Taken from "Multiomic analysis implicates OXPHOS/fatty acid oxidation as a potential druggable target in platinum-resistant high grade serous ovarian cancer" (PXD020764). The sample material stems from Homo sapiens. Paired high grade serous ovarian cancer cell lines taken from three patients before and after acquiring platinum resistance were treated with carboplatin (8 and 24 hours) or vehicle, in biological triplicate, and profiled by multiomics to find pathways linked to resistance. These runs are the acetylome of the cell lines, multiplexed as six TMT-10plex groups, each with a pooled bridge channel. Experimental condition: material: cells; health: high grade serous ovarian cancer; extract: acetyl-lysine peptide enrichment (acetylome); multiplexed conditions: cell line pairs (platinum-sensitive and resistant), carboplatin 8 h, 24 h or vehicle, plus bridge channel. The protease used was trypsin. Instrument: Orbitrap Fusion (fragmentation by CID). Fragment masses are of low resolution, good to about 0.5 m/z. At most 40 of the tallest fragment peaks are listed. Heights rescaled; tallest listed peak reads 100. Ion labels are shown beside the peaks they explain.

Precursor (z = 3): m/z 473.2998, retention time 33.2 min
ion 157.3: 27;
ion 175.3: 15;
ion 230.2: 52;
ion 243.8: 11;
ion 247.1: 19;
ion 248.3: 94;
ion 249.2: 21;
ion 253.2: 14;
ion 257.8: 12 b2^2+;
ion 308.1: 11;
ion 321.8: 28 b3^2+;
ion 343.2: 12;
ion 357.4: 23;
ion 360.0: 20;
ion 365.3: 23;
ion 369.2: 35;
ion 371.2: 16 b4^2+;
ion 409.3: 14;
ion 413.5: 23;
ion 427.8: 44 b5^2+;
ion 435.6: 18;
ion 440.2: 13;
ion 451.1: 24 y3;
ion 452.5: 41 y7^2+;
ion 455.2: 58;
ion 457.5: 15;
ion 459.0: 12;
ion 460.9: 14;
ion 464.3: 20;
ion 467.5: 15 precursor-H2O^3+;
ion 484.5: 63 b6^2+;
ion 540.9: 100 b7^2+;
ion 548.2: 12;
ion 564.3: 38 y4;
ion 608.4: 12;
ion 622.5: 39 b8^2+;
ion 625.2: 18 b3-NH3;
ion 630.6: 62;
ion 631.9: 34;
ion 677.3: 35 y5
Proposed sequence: (+229.16)-RQQVLLLYR 99%
PTMs: a TMT 6/10/11-plex tag on the N-terminus; Molecular formula: C62[13C]4H113N18[15N]O15; Mass error: +0.5 ppm; Matched intensity: 41%; Cleavages seen: 7 of 8; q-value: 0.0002; Observed mass: 1416.878 Da; Residues the ladder does not order: R1-Q2